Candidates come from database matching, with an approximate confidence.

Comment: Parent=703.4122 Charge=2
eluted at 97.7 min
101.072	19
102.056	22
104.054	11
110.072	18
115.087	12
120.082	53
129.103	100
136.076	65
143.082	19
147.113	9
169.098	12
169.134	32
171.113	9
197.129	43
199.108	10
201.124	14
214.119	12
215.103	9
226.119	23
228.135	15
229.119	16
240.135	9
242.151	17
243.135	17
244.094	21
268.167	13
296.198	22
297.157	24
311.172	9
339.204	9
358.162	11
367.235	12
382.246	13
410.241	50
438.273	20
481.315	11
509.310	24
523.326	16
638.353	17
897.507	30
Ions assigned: y8 at 897.507, b2 at 143.082, b3 at 214.119, b4 at 311.172, b5 at 410.241, b6 at 509.310, y2-H2O at 242.151, y2-NH3 at 243.135, y3-NH3 at 358.162, a2 at 115.087, a5 at 382.246, a6 at 481.315, internal-AAP at 240.135, internal-APV at 268.167, internal-PVV at 296.198, internal-PQA at 297.157, internal-AAPV at 339.204, internal-APVV at 367.235, internal-PQALI at 523.326, internal-PQALID at 638.353, immonium Q at 101.072
Top hit: AAAPVVPQALIDQL 90%
Chemical formula: C64H108N16O19
Share of listed intensity explained: 42%
Bond coverage: 5 of 13
Observed mass: 1404.810 Da

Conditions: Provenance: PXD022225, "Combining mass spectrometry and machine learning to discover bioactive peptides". The sample was taken from Mus musculus. Experimental condition: material: brain; strain: C57BL/KS; genotype: Lepr db/+; health: lean control; time: age 15 weeks. The spectra come from peptides that were not subjected to protease digestion. MS2 fragmentation method: HCD.